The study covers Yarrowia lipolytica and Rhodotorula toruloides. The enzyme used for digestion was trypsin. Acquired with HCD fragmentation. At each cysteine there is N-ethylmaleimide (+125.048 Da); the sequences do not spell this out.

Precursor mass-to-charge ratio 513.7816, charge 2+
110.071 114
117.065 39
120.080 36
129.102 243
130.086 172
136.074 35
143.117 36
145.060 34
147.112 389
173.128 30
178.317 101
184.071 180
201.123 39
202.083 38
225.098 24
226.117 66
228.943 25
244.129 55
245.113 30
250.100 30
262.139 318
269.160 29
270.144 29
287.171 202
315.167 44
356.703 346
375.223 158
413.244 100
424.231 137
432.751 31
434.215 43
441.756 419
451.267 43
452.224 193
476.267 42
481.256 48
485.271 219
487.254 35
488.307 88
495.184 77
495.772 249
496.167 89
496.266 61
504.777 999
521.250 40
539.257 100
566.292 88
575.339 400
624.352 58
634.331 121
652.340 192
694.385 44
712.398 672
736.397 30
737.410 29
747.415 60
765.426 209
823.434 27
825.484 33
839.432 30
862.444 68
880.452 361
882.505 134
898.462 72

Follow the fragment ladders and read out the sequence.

For precursor m/z 513.7816 and charge 2+: neutral mass 1025.549 Da.

y fragments, read from the C-terminus, starting with one water and one proton (19.018):
y1 147.112: +128.094 = K
y2 262.139: +115.027 = D
y3 375.223: +113.084 = L/I
y4 488.307: +113.084 = L/I
y5 575.339: +87.032 = S
y6 712.398: +137.059 = H
y7 825.484: +113.086 = L/I
y8 882.505: +57.021 = G
Last y ion to whole peptide (MH+): 144.05 = a gap (could be G + S, in either order)

b series, read from the N-terminus, starting from a proton (1.007):
b2 145.060: +144.053 = a gap (could be G + S, in either order)
b3 202.083: +57.023 = G
b4 315.167: +113.084 = L/I
b5 452.224: +137.057 = H
b6 539.257: +87.033 = S
b7 652.340: +113.083 = L/I
b8 765.426: +113.086 = L/I
b9 880.452: +115.026 = D
What is left from the last b ion to MH+ less water: 128.09 = K

Sequence with mass gaps: (144.053 Da)GLHSLLDK. L stands for leucine or isoleucine, which have the same mass.

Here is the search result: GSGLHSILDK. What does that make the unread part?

Gap 144.053 -> GS (144.053)
The whole peptide comes to 1025.551 Da, against 1025.549 measured.

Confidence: 0.99
Peak annotations: 110.071 is Imm-H, 117.065 is a2+, 129.102 is y1-H2O+, 130.086 is y1-NH3+, 145.060 is b2+, 147.112 is y1+, 173.128 is int(SI-CO), 184.071 is b3-H2O+, 201.123 is int(SI), 202.083 is b3+, 225.098 is int(HS), 244.129 is y2-H2O+, 245.113 is y2-NH3+, 262.139 is y2+, 287.171 is a4+, 315.167 is b4+, 356.703 is y6++, 375.223 is y3+, 413.244 is y7++, 424.231 is a5+, 432.751 is y8-H2O++, 434.215 is b5-H2O+, 441.756 is y8++, 451.267 is int(LHSI), 452.224 is b5+, 476.267 is y9-H2O++, 485.271 is y9++, 488.307 is y4+, 504.777 is parent-H2O++, 521.250 is b6-H2O+, 539.257 is b6+, 575.339 is y5+, 634.331 is b7-H2O+, 652.340 is b7+, 694.385 is y6-H2O+, 712.398 is y6+, 747.415 is b8-H2O+, 765.426 is b8+, 825.484 is y7+, 862.444 is b9-H2O+, 880.452 is b9+, 882.505 is y8+